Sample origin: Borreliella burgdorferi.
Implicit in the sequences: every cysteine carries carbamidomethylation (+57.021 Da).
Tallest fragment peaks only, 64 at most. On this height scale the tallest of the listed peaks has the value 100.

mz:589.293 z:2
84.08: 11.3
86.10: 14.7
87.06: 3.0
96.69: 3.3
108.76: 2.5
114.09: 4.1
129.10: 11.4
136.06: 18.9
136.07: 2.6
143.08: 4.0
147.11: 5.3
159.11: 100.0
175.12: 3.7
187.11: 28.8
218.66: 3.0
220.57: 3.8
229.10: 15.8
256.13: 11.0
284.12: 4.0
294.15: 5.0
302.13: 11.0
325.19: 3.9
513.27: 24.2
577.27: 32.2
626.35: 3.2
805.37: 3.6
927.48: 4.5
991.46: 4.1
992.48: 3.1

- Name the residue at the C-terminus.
  K, that is, lysine.

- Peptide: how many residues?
  Length: 11 residues.

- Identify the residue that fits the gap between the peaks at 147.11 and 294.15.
  A residue mass of 147.04, that of methionine (M) with oxidation, matches the observed gap of 147.04.

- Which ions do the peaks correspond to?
  * 147.11 = y1
* 294.15 = y2
* 577.27 = y5
* 805.37 = y7
* 991.46 = y9
* 187.11 = b2
* 129.10 = y1-H2O
* 513.27 = y5-CH4SO
* 626.35 = y6-CH4SO
* 927.48 = y9-CH4SO
* 256.13 = b3-H2O
* 159.11 = a2
* 284.12 = int(PGE)
* 302.13 = int(SVD)
* 84.08 = imm K-NH3
* 86.10 = imm L/I

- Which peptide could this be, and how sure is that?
  SVSVDLPGEM[+15.9949]K
Estimated confidence: 0.99

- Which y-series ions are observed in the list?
  y1, y2, y5, y7 and y9.